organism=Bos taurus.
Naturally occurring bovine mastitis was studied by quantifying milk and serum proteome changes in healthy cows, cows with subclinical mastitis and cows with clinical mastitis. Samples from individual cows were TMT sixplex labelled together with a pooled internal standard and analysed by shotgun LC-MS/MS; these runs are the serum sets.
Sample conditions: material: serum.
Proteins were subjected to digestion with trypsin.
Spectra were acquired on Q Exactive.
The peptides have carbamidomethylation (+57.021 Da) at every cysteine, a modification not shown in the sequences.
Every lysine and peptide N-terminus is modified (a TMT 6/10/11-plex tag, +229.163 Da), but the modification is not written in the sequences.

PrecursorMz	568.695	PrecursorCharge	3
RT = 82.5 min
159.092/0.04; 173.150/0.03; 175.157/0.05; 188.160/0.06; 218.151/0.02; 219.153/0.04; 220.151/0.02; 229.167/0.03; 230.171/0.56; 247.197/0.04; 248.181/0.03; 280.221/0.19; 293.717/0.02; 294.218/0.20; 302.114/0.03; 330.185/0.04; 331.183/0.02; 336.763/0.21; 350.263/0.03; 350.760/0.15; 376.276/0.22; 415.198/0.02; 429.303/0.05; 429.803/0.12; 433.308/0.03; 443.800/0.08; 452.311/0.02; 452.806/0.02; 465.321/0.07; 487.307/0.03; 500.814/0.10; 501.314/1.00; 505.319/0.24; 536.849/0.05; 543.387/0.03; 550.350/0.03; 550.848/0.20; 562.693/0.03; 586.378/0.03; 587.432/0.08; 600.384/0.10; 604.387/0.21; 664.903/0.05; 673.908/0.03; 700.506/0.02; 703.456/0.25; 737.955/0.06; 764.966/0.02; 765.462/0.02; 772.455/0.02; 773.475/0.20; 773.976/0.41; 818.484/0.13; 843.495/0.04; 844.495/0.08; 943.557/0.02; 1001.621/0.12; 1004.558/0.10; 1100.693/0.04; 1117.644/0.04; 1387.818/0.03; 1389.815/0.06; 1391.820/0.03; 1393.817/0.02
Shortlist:
- KIWDVVEK, probability 99%
Monoisotopic mass: 1703.0590 Da
Explained intensity: 62%
Measured neutral mass: 1703.063 Da
Order not shown by the fragments: none
Peaks accounted for:
mz,ion
376.28,y(1)
505.32,y(2)
604.39,y(3)
703.46,y(4)
818.48,y(5)
1004.56,y(6)
1117.64,y(7)
587.43,b(1)
294.22,b(1)^2
350.76,b(2)^2
443.80,b(3)^2
1001.62,b(4)
501.31,b(4)^2
1100.69,b(5)
550.85,b(5)^2
600.38,b(6)^2
664.90,b(7)^2
487.31,y(2)-H2O
586.38,y(3)-H2O
562.69,parent-H2O^3
302.11,WD internal
415.20,IWD internal
159.09,imm. W
230.17,cleaved tag